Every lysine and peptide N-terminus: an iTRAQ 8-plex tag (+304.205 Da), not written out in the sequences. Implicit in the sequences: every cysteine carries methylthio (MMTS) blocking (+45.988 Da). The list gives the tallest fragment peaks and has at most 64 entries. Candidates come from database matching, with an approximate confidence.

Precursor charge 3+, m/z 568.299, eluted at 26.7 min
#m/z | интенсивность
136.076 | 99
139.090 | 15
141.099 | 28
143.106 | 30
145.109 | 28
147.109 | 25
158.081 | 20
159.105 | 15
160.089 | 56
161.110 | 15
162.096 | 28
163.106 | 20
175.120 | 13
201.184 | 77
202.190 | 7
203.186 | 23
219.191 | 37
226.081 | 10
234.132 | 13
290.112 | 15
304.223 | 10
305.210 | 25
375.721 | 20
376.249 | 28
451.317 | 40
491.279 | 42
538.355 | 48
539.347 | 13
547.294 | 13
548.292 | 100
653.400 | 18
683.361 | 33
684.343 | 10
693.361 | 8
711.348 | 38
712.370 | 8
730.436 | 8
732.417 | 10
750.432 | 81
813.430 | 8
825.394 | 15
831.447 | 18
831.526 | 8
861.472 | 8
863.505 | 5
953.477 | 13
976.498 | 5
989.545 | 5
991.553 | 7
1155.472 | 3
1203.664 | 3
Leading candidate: ADGYNQPDSK
Certainty: near certain
Not ruled out: none
Molecular formula: C59[13C]14H115N19[15N]2O25; Calculated monoisotopic mass: 1701.8783 Da; Share of listed intensity explained: 47%; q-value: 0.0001; Order not shown by the fragments: P7-D8
Annotation: 548.292 b3 | 136.076 Y immonium | 750.432 y4 | 538.355 y2 | 491.279 b2 | 451.317 y1 | 711.348 b4 | 376.249 b1 | 305.210 whole tag | 375.721 y4^2 | 825.394 b5 | 953.477 b6 | 732.417 y4-H2O | 693.361 b4-H2O | 861.472 y5-NH3

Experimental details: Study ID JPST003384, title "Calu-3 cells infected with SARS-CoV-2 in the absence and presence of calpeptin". Sample source (organism): Homo sapiens. Sample details: strain: Calu-3; material: cells. Proteins were digested with trypsin. Acquisition instrument: TripleTOF 5600.